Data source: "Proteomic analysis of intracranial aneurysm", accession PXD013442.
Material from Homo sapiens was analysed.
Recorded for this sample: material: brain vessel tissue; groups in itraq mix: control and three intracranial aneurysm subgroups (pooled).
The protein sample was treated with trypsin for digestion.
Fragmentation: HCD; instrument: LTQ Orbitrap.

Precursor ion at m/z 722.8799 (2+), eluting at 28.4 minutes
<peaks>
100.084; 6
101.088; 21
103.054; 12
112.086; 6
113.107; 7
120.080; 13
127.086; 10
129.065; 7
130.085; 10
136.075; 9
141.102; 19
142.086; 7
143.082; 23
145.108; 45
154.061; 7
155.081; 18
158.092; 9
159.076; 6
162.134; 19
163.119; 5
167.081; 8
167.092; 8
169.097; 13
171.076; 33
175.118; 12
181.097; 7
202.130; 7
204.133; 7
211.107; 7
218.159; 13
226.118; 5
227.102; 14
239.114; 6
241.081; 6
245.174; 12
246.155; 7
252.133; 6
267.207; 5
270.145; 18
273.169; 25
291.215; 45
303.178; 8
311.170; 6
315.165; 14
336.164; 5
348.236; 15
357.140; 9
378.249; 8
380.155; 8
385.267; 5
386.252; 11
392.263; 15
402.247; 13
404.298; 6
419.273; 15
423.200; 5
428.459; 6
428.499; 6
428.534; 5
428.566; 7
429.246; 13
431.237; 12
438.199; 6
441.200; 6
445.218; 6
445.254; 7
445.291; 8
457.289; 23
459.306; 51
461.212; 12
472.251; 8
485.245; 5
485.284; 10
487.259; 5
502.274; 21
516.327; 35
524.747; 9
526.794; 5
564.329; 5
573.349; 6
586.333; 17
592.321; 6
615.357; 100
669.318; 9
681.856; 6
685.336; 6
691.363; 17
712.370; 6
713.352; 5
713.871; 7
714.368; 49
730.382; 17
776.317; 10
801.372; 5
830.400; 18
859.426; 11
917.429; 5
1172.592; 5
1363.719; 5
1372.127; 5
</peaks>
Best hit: [iTRAQ4plex]-QLAEEDLAQQR
Est. probability: 99%
Precursor error: +0.9 ppm; Bond coverage: 10 of 10; Source protein: Plectin (PLEC, Q15149); Location: 2432-2442; Precursor neutral mass: 1443.745 Da; Residues whose order the peaks leave open: none
Fragment assignments: 175.12 y1 | 303.18 y2 | 431.24 y3 | 502.27 y4 | 615.36 y5 | 730.38 y6 | 859.43 y7 | 1172.59 y10 | 273.17 b1 | 386.25 b2 | 457.29 b3 | 586.33 b4 | 830.40 b6 | 158.09 y1-NH3 | 485.25 y4-NH3 | 712.37 y6-H2O | 713.35 y6-NH3 | 245.17 a1 | 713.87 p-H2O++ | 714.37 p-NH3++ | 112.09 immonium R-NH3 | 145.11 whole tag